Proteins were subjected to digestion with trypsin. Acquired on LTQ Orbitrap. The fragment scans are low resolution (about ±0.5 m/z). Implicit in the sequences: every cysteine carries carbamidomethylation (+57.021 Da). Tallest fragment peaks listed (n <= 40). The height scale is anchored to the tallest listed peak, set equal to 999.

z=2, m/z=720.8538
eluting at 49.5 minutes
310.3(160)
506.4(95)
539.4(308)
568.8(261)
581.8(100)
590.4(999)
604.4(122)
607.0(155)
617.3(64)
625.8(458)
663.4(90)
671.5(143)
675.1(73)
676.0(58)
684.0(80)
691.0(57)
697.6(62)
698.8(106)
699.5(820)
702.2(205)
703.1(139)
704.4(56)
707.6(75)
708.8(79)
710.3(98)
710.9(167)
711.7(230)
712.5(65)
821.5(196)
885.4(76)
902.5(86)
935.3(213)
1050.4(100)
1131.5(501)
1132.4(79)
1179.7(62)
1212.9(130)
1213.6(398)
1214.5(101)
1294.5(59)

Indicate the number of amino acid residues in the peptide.
A total of 12 residues.

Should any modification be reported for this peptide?
No, none.

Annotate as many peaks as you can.
310.3 y2 +YK
821.5 y7
935.3 y8 +N
1050.4 y9 +D
1213.6 y10 +Y
671.5 y11²⁺ +K
506.4 b4
1131.5 b10
1294.5 b11 +Y
699.5 b6-H2O
711.7 precursor-H2O²⁺
1132.4 b10 iso1
1214.5 y10 iso1

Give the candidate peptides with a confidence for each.
VKYDNPVAEDYK (99%)

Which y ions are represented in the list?
y2, y7, y8, y9, y10 and y11.

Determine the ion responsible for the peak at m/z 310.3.
The peak at m/z 310.3 belongs to y2, i.e. the last 2 residues (YK), charge 1+.

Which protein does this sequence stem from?
ADP-ribosylation factor GTPase-activating protein GCS1 (GCS1, P35197), residues 104 to 115.

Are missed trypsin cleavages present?
The sequence shows 1: after K2.